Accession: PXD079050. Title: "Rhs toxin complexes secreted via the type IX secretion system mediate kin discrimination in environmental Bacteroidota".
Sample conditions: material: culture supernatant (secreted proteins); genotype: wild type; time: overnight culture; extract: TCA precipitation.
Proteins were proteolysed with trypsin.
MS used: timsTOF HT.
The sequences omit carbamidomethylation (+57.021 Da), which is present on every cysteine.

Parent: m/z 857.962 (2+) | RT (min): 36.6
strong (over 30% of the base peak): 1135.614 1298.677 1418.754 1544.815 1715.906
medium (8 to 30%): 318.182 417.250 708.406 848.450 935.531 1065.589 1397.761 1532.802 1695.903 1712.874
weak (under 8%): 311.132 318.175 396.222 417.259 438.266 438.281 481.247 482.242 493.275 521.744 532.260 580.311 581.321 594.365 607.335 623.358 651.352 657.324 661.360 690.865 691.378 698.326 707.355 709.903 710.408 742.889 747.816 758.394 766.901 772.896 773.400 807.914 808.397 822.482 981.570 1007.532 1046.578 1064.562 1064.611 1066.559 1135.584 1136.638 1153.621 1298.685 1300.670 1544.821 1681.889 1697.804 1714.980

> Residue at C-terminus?
K, lysine.

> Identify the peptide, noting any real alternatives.
1. AVFVYAENINGVYKK (very strong)

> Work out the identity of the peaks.
| m/z | ion |
|---|---|
| 438.266 | y3 +YKK |
| 594.365 | y5 +GV |
| 708.406 | y6 +N |
| 935.531 | y8 +NI |
| 1064.562 | y9 +E |
| 1135.614 | y10 +A |
| 1298.677 | y11 +Y |
| 1397.761 | y12 +V |
| 1544.815 | y13 +F |
| 318.182 | b3 +AVF |
| 417.250 | b4 +V |
| 580.311 | b5 +Y |
| 651.352 | b6 +A |
| 1007.532 | b9 +ENI |
| 691.378 | y6-NH3 |
| 1046.578 | y9-H2O |
| 690.865 | y12-NH3++ |
| 623.358 | a6 |
| 481.247 | int. FVYA |

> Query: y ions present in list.
y3, y5, y6, y8, y9, y10, y11, y12 and y13.